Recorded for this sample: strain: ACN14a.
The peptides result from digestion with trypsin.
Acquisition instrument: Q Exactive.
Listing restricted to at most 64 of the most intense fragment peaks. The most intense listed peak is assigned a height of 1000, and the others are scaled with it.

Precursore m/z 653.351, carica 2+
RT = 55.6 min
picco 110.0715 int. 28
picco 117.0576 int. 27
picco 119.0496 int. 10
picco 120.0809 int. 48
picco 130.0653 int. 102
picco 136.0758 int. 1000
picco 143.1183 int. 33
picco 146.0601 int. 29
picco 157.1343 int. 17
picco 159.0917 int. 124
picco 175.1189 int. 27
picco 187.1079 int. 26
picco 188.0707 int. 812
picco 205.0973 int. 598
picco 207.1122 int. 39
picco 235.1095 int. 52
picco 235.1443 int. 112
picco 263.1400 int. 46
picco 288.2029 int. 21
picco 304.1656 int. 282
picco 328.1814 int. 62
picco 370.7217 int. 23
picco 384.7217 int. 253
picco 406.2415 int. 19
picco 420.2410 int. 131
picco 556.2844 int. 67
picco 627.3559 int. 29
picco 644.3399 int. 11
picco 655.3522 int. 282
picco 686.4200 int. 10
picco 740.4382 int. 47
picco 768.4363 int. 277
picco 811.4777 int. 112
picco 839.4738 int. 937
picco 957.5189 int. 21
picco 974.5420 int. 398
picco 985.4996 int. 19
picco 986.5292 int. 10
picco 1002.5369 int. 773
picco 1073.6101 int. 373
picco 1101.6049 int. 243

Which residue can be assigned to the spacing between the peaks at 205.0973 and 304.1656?
That is a gap of 99.0683, so it matches valine (V) (residue mass 99.0684).

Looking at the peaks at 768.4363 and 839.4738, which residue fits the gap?
The spacing of 71.0375 matches alanine (A), whose residue mass is 71.0371.

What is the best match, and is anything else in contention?
RGVGGEVLAYVW
Est. probability: 99%

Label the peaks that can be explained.
immonium Y = 136.0758, immonium W = 159.0917, y_1 = 205.0973, internal AY-CO = 207.1122, internal AY = 235.1095, internal YV-CO = 235.1443, internal YV = 263.1400, y_2 = 304.1656, b_7 2+ = 328.1814, b_8 2+ = 384.7217, b_9 2+ = 420.2410, b_6 = 556.2844, a_7 = 627.3559, precursor-H2O 2+ = 644.3399, b_7 = 655.3522, a_8 = 740.4382, b_8 = 768.4363, a_9 = 811.4777, b_9 = 839.4738, a_10 = 974.5420, b_10 = 1002.5369, a_11 = 1073.6101, b_11 = 1101.6049